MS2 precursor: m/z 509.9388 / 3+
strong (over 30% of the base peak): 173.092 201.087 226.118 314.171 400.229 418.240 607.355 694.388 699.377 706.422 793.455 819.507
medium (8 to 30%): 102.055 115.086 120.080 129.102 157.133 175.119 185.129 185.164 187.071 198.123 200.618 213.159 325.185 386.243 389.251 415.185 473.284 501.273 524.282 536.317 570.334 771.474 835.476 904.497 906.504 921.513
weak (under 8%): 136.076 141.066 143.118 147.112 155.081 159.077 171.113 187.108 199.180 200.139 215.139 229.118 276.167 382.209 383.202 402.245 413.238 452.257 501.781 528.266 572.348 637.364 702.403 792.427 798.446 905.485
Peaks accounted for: y1+ +R 175.12, y3+ +PQ 400.23, y3++ 200.62, y5+ +GL 570.33, y6+ +E 699.38, y7+ +V 798.45, b2+ +AD 187.07, b4+ +ID 415.19, b5+ +I 528.27, y3-NH3+ 383.20, a2+ 159.08, immonium E 102.06
ID: ADIDITTVEGLPQR (0.85)
PTMs: none
Chemical formula: C65H110N18O24
Theoretical neutral mass: 1526.7940 Da
Mass error: +0.3 ppm
Share of listed intensity explained: 14%
Bonds covered: 8 of 13
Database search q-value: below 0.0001
Precursor neutral mass: 1526.795 Da

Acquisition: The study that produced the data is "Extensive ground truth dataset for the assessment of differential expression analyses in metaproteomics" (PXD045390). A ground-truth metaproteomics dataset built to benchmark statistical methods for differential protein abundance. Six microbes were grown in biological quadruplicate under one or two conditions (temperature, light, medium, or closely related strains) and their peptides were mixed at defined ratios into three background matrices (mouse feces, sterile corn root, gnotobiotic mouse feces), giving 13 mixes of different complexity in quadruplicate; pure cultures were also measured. Proteins were cut into peptides with trypsin. Fragmentation was carried out by HCD, with Orbitrap Exploris 480 as the instrument.